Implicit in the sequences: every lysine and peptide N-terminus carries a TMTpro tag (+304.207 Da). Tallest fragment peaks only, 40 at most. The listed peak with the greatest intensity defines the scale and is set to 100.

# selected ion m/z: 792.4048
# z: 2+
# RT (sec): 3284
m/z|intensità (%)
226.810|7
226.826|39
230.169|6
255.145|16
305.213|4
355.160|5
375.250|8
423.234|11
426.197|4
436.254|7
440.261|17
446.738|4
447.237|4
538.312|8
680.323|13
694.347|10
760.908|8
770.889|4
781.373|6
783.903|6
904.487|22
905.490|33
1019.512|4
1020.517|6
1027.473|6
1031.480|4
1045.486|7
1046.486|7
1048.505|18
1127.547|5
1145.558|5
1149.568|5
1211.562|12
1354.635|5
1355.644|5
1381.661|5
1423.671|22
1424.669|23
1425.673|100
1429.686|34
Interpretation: MEDTYTVPAPR (99%)
Modified residues: only the fixed ones | Molecular formula: C63[13C]7H111N15[15N]2O22S | Calculated monoisotopic mass: 1582.7986 Da | Precursor error: -2.2 ppm | Share of listed intensity explained: 24% | Backbone bonds with an ion: 6 of 10 | From protein: PilZ domain-containing protein (Bd0064, Q6MRL3) | Observed mass: 1582.795 Da
Explained peaks: 255.145 = y2-NH3; 305.213 = whole tag; 423.234 = y4-NH3; 436.254 = b1; 440.261 = y4; 680.323 = b3; 781.373 = b4; 904.487 = y8; 1019.512 = y9; 1027.473 = b6-H2O; 1045.486 = b6; 1046.486 = b6 M+1

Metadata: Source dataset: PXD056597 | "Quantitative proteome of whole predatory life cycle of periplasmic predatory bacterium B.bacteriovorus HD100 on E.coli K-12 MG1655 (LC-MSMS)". Sample species: Bdellovibrio bacteriovorus HD100. Experimental condition: strain: HD100 and K-12 MG1655; material: cell pellet; genotype: wild type; medium: Ca/HEPES buffer. Proteins were cut into peptides with trypsin. The spectra were recorded on Orbitrap Fusion Lumos.